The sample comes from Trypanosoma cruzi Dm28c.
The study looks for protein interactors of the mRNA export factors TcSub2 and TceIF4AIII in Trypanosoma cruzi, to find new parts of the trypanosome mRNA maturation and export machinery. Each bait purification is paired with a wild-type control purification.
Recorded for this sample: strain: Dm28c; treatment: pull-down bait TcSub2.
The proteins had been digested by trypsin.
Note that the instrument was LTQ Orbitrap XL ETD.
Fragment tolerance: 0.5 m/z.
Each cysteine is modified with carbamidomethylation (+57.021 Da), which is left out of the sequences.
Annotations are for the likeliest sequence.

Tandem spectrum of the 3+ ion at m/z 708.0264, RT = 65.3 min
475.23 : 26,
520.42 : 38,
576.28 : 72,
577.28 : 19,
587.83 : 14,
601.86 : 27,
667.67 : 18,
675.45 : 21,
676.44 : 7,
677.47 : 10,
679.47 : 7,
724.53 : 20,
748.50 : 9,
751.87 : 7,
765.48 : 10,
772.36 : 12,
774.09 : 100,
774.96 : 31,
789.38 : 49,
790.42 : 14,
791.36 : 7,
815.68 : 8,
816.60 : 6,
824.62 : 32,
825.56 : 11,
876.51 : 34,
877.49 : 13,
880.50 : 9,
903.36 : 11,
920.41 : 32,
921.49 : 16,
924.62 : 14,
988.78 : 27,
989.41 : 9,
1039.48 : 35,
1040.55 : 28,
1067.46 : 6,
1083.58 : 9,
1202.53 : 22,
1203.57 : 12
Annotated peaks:
475.23  y4
576.28  y5
675.45  y6
789.38  y7
920.41  y8
1083.58  y9
677.47  b6
748.50  b7
876.51  b8
1039.48  b9
520.42  b9++
1202.53  b10
601.86  b10++
667.67  b11++
724.53  b12++
774.09  b13++
824.62  b14++
988.78  b17++
772.36  y7-NH3
903.36  y8-NH3
924.62  b16++ or y16-H2O++
577.28  y5 isotope
676.44  y6 isotope
790.42  y7 isotope
877.49  b8 isotope
921.49  y8 isotope
1040.55  b9 isotope
1203.57  b10 isotope
Candidate: [+42.0106]-LTLHGLAQYYMNVTEAQK
Probability correct: 0.60
Also possible: nothing close